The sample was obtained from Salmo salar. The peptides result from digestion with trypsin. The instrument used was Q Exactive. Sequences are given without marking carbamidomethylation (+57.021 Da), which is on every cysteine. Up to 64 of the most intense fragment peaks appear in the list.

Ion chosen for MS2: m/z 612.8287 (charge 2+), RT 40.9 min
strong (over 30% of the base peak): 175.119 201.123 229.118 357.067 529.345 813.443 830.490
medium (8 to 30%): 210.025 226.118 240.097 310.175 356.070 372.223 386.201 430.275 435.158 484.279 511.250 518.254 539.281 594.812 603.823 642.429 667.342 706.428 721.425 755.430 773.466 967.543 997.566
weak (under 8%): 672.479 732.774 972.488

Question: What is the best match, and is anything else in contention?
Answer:
1) QEHGMIVGVVR 0.99

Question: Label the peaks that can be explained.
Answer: 175.12 y1, 240.10 b2-H2O, 430.28 y4, 435.16 b4-NH3, 484.28 y9++, 529.35 y5, 603.82 parent-H2O++, 642.43 y6, 773.47 y7, 830.49 y8, 967.54 y9

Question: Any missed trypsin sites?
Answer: No.

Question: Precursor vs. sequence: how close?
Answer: theoretical_mz=612.8295; error=-1.3 ppm.